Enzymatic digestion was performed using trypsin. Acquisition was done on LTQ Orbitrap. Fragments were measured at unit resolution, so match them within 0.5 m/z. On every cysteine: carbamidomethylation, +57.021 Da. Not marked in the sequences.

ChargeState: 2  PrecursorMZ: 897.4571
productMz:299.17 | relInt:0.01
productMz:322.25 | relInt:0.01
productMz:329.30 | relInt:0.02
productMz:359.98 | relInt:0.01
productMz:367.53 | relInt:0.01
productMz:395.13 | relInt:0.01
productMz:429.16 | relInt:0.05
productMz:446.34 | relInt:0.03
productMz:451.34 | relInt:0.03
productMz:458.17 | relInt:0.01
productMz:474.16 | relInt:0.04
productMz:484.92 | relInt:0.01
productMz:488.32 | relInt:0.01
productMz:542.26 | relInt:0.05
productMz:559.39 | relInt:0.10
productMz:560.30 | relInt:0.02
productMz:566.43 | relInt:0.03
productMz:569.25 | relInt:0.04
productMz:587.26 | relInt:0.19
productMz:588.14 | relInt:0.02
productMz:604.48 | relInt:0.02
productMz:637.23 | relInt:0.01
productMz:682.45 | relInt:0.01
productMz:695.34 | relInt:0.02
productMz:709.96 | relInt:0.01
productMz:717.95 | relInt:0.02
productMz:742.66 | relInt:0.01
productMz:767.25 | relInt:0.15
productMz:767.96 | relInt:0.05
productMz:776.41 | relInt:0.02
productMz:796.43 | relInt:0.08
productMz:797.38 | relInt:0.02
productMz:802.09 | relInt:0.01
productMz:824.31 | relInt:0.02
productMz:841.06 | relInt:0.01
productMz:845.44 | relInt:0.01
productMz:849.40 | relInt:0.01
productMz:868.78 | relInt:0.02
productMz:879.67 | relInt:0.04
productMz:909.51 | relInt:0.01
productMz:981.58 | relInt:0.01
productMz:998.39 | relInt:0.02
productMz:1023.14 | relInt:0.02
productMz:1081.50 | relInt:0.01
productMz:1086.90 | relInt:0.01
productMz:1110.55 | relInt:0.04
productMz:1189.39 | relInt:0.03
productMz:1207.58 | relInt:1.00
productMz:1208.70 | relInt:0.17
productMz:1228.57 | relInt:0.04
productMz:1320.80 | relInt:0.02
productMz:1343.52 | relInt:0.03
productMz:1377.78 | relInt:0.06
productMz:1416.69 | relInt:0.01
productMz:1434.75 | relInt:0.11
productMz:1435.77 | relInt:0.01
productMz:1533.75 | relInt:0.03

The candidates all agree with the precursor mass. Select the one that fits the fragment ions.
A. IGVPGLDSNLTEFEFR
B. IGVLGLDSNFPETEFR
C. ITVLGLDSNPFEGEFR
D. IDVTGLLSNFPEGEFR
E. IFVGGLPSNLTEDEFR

E - IFVGGLPSNLTEDEFR. Ion types: b and y; matched: 5 for A, 4 for B, 5 for C, 6 for D and 23 for E.

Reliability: 0.99
Fragment annotation:
446.34 a5
451.34 y3
474.16 b5
559.39 a6
566.43 y4
569.25 b6-H2O
587.26 b6
588.14 b6 iso1
604.48 y10^2
695.34 y5
717.95 y13^2
767.25 y14^2
796.43 y6
797.38 y6 iso1
1110.55 y9
1189.39 y10-H2O
1207.58 y10
1208.70 y10 iso1
1228.57 b12
1343.52 b13
1377.78 y12
1434.75 y13
1435.77 y13 iso1
1533.75 y14